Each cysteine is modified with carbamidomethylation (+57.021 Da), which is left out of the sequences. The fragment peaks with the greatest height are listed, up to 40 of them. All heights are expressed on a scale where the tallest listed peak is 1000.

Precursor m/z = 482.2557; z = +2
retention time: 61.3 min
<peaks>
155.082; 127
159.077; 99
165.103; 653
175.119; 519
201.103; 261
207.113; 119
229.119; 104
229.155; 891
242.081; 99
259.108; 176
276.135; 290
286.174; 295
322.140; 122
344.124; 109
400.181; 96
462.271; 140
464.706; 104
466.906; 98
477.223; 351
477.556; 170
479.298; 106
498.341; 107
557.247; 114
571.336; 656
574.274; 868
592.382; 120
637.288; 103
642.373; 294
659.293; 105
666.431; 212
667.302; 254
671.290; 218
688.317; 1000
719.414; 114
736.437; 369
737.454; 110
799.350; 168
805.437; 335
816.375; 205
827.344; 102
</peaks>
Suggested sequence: SAYAPWIR - high
Monoisotopic mass: 962.4974 Da
Explained intensity: 22%
Protein's organism: Chlamydomonas reinhardtii
Neutral mass: 962.497 Da
Residues whose order the peaks leave open: S1-A2, P5-I7
Annotated peaks:
<peaks>
155.082; 127 <n/a>
159.077; 99 <b2>
165.103; 653 <n/a>
175.119; 519 <y1>
201.103; 261 <n/a>
207.113; 119 <n/a>
229.119; 104 <n/a>
229.155; 891 <n/a>
242.081; 99 <n/a>
259.108; 176 <n/a>
276.135; 290 <n/a>
286.174; 295 <y4^2>
322.140; 122 <b3>
344.124; 109 <n/a>
400.181; 96 <n/a>
462.271; 140 <n/a>
464.706; 104 <n/a>
466.906; 98 <n/a>
477.223; 351 <n/a>
477.556; 170 <n/a>
479.298; 106 <n/a>
498.341; 107 <n/a>
557.247; 114 <n/a>
571.336; 656 <y4>
574.274; 868 <n/a>
592.382; 120 <n/a>
637.288; 103 <n/a>
642.373; 294 <y5>
659.293; 105 <n/a>
666.431; 212 <n/a>
667.302; 254 <n/a>
671.290; 218 <n/a>
688.317; 1000 <n/a>
719.414; 114 <n/a>
736.437; 369 <n/a>
737.454; 110 <n/a>
799.350; 168 <n/a>
805.437; 335 <y6>
816.375; 205 <n/a>
827.344; 102 <n/a>
</peaks>

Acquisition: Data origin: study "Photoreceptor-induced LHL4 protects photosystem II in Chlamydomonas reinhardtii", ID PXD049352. Organism: Chlamydomonas reinhardtii. Enzyme used for proteolysis: trypsin. The measurements were made on Orbitrap Exploris 480.